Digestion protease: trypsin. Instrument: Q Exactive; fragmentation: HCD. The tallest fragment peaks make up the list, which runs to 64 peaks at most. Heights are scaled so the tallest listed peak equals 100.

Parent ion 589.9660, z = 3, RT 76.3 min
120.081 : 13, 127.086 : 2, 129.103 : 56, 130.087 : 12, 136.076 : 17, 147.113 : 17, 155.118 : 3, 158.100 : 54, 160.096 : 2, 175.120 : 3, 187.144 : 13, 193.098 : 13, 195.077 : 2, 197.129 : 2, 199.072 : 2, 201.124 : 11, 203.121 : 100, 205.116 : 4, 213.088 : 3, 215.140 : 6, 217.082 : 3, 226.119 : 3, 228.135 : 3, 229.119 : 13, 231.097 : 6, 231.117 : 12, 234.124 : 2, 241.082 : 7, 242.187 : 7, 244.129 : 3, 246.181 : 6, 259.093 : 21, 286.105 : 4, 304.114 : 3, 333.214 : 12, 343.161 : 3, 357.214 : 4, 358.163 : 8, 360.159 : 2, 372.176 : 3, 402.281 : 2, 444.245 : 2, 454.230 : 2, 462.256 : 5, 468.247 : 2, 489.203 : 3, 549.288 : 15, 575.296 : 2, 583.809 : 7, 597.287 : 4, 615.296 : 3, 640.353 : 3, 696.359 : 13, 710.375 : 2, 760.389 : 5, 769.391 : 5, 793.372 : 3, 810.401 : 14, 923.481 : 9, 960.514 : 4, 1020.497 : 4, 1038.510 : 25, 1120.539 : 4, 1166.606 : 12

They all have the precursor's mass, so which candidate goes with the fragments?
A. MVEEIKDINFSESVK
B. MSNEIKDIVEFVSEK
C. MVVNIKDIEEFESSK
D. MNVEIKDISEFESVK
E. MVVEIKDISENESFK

A
Matching b and y ions: 16 for A, 2 for B, 4 for C, 4 for D and 3 for E.

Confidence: 0.99
Annotation:
120.081 F immonium
129.103 y1-H2O
130.087 y1-NH3
147.113 y1
199.072 SE-H2O internal
201.124 VE-CO internal
203.121 a2
217.082 SE internal
228.135 IN internal
229.119 VE internal
231.097 EE-CO internal
231.117 b2
241.082 EE-H2O internal
242.187 IK internal
244.129 KD internal
246.181 y2
259.093 EE internal
286.105 SES-H2O internal
304.114 SES internal
333.214 y3
343.161 DIN internal
357.214 IKD internal
358.163 VEE internal
360.159 b3
372.176 EEI internal
444.245 y4-H2O
462.256 y4
489.203 b4
549.288 y5
575.296 y10-NH3(2+)
583.809 y10(2+)
640.353 y11(2+)
696.359 y6
760.389 y13-H2O(2+)
769.391 y13(2+)
793.372 y7-NH3
810.401 y7
923.481 y8
1020.497 y9-H2O
1038.510 y9
1166.606 y10